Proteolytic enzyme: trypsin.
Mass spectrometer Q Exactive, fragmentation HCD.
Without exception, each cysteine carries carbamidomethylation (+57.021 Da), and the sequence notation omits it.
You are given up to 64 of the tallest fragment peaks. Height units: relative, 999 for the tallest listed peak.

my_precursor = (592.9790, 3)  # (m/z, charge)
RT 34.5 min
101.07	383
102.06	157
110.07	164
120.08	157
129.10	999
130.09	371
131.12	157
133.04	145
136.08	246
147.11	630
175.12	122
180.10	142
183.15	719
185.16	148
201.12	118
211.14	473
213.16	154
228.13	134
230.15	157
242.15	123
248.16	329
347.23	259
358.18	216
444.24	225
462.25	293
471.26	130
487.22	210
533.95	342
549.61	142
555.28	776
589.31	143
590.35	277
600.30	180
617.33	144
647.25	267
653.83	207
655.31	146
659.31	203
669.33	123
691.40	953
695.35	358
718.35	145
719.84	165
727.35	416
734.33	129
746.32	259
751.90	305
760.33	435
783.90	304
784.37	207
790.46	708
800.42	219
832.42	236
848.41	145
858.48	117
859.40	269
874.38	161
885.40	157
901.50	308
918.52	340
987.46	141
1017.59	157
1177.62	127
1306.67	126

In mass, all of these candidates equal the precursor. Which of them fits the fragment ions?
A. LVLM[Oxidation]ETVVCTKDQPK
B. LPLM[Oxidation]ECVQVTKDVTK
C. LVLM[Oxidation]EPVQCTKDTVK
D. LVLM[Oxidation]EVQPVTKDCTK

The peptide is LPLM[Oxidation]ECVQVTKDVTK (B). Ion matches (b and y): 4 for A, 22 for B, 7 for C and 4 for D.

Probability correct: 99%
What each peak is: 147.11 (y1); 248.16 (y2); 347.23 (y3); 462.25 (y4); 590.35 (y5); 691.40 (y6); 790.46 (y7); 918.52 (y8); 1017.59 (y9); 1177.62 (y10); 589.31 (y10²⁺); 1306.67 (y11); 653.83 (y11²⁺); 727.35 (y12²⁺); 783.90 (y13²⁺); 832.42 (y14²⁺); 555.28 (y14³⁺); 211.14 (b2); 471.26 (b4); 600.30 (b5); 760.33 (b6); 859.40 (b7); 987.46 (b8); 129.10 (y1-H2O); 130.09 (y1-NH3); 230.15 (y2-H2O); 444.24 (y4-H2O); 901.50 (y8-NH3); 695.35 (y12-CH4SO²⁺); 718.35 (y12-H2O²⁺); 751.90 (y13-CH4SO²⁺); 800.42 (y14-CH4SO²⁺); 183.15 (a2); 201.12 (internal VT); 228.13 (internal VQ); 358.18 (internal PLM[Oxidation]); 487.22 (internal PLM[Oxidation]E); 647.25 (internal PLM[Oxidation]EC); 746.32 (internal PLM[Oxidation]ECV); 101.07 (immonium Q); 102.06 (immonium E); 133.04 (immonium C(cam))